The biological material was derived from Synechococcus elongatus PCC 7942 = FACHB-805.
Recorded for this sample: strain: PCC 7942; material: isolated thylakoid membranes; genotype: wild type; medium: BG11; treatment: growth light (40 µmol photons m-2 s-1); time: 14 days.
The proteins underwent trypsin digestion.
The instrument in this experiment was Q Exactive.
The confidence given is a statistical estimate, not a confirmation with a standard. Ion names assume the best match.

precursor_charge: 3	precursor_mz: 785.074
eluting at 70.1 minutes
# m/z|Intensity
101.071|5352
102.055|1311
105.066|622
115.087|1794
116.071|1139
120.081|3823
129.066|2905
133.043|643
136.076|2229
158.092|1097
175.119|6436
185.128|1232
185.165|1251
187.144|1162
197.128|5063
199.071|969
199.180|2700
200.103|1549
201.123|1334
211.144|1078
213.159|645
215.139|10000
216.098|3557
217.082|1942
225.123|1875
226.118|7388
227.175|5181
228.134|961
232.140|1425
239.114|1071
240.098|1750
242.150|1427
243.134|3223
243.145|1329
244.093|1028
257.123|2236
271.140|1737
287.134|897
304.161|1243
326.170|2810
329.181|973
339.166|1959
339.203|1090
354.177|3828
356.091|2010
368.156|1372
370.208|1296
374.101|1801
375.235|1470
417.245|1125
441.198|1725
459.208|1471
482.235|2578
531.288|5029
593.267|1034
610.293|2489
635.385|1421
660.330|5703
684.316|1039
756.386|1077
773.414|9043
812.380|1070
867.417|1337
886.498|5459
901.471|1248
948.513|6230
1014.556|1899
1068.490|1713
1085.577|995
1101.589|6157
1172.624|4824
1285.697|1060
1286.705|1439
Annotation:
mz,ion
175.119,y(1) +R
304.161,y(2) +E
417.245,y(3) +L
531.288,y(4) +N
660.330,y(5) +E
773.414,y(6) +L
886.498,y(7) +L
1014.556,y(8) +Q
1101.589,y(9) +S
1172.624,y(10) +A
1285.697,y(11) +L
243.134,b(2) +EI
459.208,b(4) +TD
684.316,b(6) +PQ
812.380,b(7) +Q
1068.490,b(9) +QQ
158.092,y(1)-NH3
287.134,y(2)-NH3
756.386,y(6)-NH3
225.123,b(2)-H2O
326.170,b(3)-H2O
441.198,b(4)-H2O
102.055,a(1)
215.139,a(2)
185.128,internal LA
199.071,internal TD-H2O
199.180,internal LL-CO
216.098,internal SQ
217.082,internal TD
226.118,internal PQ
227.175,internal LL
228.134,internal NL
242.150,internal QL
244.093,internal EN
257.123,internal QQ
329.181,internal SQL
354.177,internal PQQ
370.208,internal QQL
482.235,internal PQQQ
610.293,internal PQQQQ
101.071,Imm-Q
1286.705,y(11) 13C
Match: EITDPQQQQLASQLLENLER
Probability correct: 99%
Other possibilities: none
Modified residues: none | Chemical formula: C99H165N29O37 | Calculated monoisotopic mass: 2352.1921 Da | Intensity explained: 69% | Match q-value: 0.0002 | Protein: Uncharacterized protein (Synpcc7942_0130, Q31S07) | Residues: 78-97 | Taxon: Synechococcus elongatus | Order not fixed by the main ion series: E1-I2, T3-D4, P5-Q6